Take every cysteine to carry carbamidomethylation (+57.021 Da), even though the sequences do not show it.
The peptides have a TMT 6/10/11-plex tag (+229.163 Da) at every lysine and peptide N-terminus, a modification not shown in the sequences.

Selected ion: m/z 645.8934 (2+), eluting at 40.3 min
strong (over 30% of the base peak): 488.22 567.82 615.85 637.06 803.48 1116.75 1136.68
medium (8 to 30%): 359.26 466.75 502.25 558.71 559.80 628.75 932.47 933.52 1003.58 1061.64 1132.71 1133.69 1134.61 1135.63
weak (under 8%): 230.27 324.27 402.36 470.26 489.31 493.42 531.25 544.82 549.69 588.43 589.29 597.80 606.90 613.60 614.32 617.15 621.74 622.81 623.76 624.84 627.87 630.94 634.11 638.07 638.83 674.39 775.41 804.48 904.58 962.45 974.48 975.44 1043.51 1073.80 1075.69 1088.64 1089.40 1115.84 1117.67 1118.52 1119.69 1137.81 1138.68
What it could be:
1) SKEEAIR 0.99
Formula: C50[13C]8H101N13[15N]2O17 | Intensity explained: 45% | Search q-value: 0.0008 | Source protein: peptidylprolyl isomerase (PAPYR_2114, A0ABQ8USW5) | Protein positions: 583-589 | Observed mass: 1289.772 Da | Residues the ladder does not order: S1-K2
Labelled peaks: prec-H2O^2 = 637.06, y4 = 488.22, b3 = 803.48, b6 = 1116.75, b4 = 932.47, y3 = 359.26, b5^2 = 502.25, b5 = 1003.58, b4^2 = 466.75, b4 13C = 933.52, a3 = 775.41, a4 = 904.58, b6 13C = 1117.67, a6 = 1088.64, b2 = 674.39, y4 13C = 489.31, y4-H2O = 470.26, b3 13C = 804.48

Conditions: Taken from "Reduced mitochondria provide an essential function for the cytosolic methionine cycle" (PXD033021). The sample originates from Paratrimastix pyriformis. Cleaved with trypsin. Instrument used: Orbitrap Fusion. Fragmentation used: CID. Expect fragment mass errors of up to 0.5 m/z.